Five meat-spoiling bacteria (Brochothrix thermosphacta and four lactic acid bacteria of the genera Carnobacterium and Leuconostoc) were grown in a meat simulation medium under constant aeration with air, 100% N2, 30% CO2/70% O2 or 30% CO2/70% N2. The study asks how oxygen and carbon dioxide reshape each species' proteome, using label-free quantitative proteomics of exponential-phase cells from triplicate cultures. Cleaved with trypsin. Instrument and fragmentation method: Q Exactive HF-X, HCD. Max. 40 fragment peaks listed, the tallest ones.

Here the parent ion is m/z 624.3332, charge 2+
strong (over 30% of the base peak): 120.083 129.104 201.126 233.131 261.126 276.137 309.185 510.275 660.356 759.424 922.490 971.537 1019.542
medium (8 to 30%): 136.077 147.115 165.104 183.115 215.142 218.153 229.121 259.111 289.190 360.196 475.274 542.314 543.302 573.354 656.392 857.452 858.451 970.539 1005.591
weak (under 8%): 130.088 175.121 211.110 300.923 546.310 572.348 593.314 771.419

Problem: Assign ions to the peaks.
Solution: 147.115 y1, 218.153 y2, 289.190 y3, 475.274 y4, 546.310 y5, 660.356 y6, 759.424 y7, 922.490 y8, 1019.542 y9, 510.275 y9^2+, 229.121 b2, 129.104 y1-18, 130.088 y1-17, 211.110 b2-18, 201.126 a2, 233.131 PY-28 internal, 261.126 PY internal, 360.196 VPY internal, 136.077 imm Y

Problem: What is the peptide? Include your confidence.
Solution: {"EVPYVNAWAAK": "very strong, 99%"}

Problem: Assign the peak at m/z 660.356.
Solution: What appears at m/z 660.356 is y6, namely the last 6 residues (NAWAAK), charge 1+.

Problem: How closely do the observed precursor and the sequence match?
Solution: Calculation gives m/z 624.3246, hence an error of +13.8 ppm.